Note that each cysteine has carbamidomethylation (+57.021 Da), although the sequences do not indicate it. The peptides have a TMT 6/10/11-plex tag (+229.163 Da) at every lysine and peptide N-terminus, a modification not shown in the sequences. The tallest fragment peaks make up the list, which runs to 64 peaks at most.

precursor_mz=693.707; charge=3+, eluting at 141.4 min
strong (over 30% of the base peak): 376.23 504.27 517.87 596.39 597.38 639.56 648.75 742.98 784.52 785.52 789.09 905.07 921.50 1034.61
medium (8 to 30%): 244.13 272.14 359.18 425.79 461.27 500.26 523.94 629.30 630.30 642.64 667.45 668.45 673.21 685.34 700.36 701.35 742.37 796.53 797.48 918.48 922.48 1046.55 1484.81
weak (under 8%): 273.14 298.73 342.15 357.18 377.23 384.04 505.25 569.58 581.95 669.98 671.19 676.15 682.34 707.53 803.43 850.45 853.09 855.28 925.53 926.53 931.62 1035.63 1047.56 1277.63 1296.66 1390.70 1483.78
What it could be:
* SGPLTVPSWEEAPQVPR (0.99)
Molecular formula: C91[13C]4H148N23[15N]O28 | Calculated mass: 2078.0999 Da | Intensity explained: 34% | Bond coverage: 8 of 16 | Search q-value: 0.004 | Source protein: Centrobin (CNTROB, Q8N137) | Position in protein: 736-752 | Order not fixed by the main ion series: S1-T5, P7-W9, P13-Q14, P16-R17
Peak identities: y2 = 272.14, y5²⁺ = 298.73, y5 = 596.39, y5 M+1 = 597.38, y11-H2O²⁺ = 639.56, b10²⁺ = 642.64, y11²⁺ = 648.75, y6 = 667.45, b5 = 685.34, b12²⁺ = 742.37, b6 = 784.52, y7 = 796.53, b14²⁺ = 855.28, y8 = 925.53, y11-H2O = 1277.63, b12 = 1483.78

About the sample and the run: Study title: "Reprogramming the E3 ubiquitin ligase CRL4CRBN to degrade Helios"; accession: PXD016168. Species sampled: Homo sapiens. Conditions of this sample: run type: fraction series; strain: Jurkat; material: cells; health: T-cell acute lymphoblastic leukemia cell line; time: 4 hours; tmt channels: vehicle (DMSO) x3, ALV1 1 µM, ALV2 1 µM; fraction: 22. Enzymatic digestion was performed using trypsin. Instrument: Orbitrap Fusion Lumos; fragmentation: CID. Fragment tolerance: 0.5 m/z.